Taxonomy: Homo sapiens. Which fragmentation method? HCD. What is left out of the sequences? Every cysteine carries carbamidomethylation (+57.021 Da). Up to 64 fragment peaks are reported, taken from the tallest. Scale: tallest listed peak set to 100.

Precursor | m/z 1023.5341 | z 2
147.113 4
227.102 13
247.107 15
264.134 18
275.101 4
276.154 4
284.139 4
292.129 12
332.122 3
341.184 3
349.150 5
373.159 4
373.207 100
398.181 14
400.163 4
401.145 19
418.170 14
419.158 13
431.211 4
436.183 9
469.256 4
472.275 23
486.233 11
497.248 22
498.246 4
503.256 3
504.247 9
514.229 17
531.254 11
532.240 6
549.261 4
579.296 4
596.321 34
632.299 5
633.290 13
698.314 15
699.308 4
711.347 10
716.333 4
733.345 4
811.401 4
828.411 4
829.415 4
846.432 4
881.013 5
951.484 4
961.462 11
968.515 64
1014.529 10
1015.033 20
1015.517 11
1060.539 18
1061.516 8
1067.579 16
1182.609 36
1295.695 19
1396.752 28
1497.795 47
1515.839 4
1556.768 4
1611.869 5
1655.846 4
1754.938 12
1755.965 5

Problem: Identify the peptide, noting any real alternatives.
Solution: QYGSITTIDVPWNVVPEK
Estimated confidence: very high

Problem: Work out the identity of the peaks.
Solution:
147.11 y1
276.15 y2
373.21 y3
472.28 y4
968.52 y8
1067.58 y9
1182.61 y10
1295.70 y11
1396.75 y12
1497.80 y13
1754.94 y16
292.13 b2
349.15 b3
436.18 b4
549.26 b5
951.48 y8-NH3
275.10 b2-NH3
332.12 b3-NH3
418.17 b4-H2O
419.16 b4-NH3
531.25 b5-H2O
532.24 b5-NH3
632.30 b6-H2O
633.29 b6-NH3
733.35 b7-H2O
846.43 b8-H2O
961.46 b9-H2O
1060.54 b10-H2O
1061.52 b10-NH3
1556.77 b14-H2O
1655.85 b15-H2O
264.13 a2
1014.53 parent-H2O++
227.10 int PE
284.14 int PW
398.18 int PWN
431.21 int TTID
497.25 int VPWN
596.32 int PWNVV
1015.03 parent-H2O++ iso1

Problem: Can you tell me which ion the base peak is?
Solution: m/z: 373.207 | Ion: y3 | Description: the last 3 residues (PEK), charge 1+